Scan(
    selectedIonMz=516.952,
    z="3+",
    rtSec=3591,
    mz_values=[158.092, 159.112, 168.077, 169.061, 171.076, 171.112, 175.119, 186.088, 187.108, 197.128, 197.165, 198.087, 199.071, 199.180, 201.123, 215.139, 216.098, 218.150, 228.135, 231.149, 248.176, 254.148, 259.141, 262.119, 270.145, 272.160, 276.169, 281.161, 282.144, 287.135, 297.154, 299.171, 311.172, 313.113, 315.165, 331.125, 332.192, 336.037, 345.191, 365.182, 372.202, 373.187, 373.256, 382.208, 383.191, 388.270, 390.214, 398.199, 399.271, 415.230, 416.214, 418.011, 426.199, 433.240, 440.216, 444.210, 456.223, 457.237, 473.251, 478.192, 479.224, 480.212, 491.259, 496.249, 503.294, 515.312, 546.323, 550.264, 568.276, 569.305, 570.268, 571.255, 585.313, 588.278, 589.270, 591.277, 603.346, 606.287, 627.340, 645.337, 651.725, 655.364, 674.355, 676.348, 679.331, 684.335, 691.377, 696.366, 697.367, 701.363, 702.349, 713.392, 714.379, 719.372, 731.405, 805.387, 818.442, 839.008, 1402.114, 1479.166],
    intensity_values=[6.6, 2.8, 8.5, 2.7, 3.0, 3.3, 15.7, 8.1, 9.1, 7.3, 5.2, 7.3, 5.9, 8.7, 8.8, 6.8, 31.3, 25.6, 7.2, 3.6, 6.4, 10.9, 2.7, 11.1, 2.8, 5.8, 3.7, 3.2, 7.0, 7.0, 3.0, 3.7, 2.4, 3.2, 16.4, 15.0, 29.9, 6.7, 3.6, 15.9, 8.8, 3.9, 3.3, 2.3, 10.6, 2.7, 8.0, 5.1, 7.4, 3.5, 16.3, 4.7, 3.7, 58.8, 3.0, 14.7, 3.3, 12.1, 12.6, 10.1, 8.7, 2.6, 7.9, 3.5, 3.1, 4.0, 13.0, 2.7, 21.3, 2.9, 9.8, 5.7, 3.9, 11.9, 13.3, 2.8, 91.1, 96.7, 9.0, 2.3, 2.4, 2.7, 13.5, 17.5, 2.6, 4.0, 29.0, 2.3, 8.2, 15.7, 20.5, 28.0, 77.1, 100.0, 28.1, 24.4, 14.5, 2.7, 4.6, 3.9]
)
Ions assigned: 158.092: QG-CO internal, 171.112: GL internal, 186.088: QG internal, 197.128: LT-H2O internal, 198.087: NT-H2O internal, 201.123: y2-NH3+, 215.139: LT internal, 216.098: NT internal, 218.150: y2+, 228.135: VQ internal, 248.176: a2+, 254.148: GLT-H2O internal, 259.141: b2-NH3+, 262.119: FN internal, 272.160: GLT internal, 276.169: b2+, 287.135: TNA internal, 299.171: QGL internal, 313.113: NTD-H2O internal, 315.165: y3-NH3+, 331.125: NTD internal, 332.192: y3+, 372.202: b3-H2O+, 373.187: b3-NH3+, 390.214: b3+, 415.230: y4-H2O+, 416.214: y4-NH3+, 433.240: y4+, 444.210: NTDI internal, 473.251: b4-H2O+, 478.192: FNTD internal, 491.259: b4+, 546.323: y5+, 588.278: b5-H2O+, 603.346: y6+, 606.287: b5+, 691.377: a6+, 701.363: b6-H2O+, 702.349: b6-NH3+, 713.392: y7-H2O+, 714.379: y7-NH3+, 719.372: b6+, 731.405: y7+, 818.442: b7+
Top candidate: KFNTDIVQGLTNAK
Estimated probability: 99%
Next best: none found
Modifications: none
Elemental formula: C68H113N19O22
Calculated mass: 1547.8308 Da
Bonds covered: 11 of 13
Measured neutral mass: 1547.834 Da
Stretches of unproven order: K1-F2, A13-K14

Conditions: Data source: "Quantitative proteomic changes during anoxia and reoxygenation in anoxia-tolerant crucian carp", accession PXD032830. The study asks how the proteome of the anoxia-tolerant crucian carp responds to anoxia and reoxygenation. Brain, heart and liver from fish kept in normoxia, five days of anoxia, or five days of anoxia plus one day of reoxygenation (six fish per group) were analysed by label-free proteomics. Conditions of this sample: organism: Carassius carassius. The proteins were cleaved with trypsin. Analysis was carried out on Q Exactive.